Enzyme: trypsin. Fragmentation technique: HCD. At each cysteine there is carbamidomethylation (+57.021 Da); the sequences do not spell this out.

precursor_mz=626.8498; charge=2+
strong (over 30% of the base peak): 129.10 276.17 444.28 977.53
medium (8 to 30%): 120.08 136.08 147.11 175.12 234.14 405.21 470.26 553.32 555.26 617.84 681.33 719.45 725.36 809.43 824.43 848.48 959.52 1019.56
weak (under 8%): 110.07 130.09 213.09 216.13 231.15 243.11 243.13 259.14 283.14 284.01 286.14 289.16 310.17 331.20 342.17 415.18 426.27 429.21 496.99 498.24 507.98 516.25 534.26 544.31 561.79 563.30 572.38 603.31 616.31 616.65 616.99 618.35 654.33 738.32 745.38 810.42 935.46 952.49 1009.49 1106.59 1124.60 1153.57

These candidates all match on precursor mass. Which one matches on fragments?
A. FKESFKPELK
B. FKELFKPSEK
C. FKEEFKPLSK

FKEEFKPLSK, listed as C. Matching the b and y ions to the spectrum gives 7 for A, 7 for B and 15 for C.

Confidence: 0.99
Assigned peaks: imm F = 120.08; y(1)-18 = 129.10; y(1)-17 = 130.09; y(1) = 147.11; y(2)-18 = 216.13; y(2) = 234.14; b(2)-17 = 259.14; b(2) = 276.17; b(3) = 405.21; y(4)-18 = 426.27; y(4) = 444.28; b(4)-18 = 516.25; b(4) = 534.26; y(9)-18^2 = 544.31; y(9)^2 = 553.32; y(5) = 572.38; parent-18^2 = 617.84; b(5) = 681.33; y(6) = 719.45; b(6) = 809.43; y(7) = 848.48; y(8)-18 = 959.52; y(8) = 977.53; b(8) = 1019.56; b(9) = 1106.59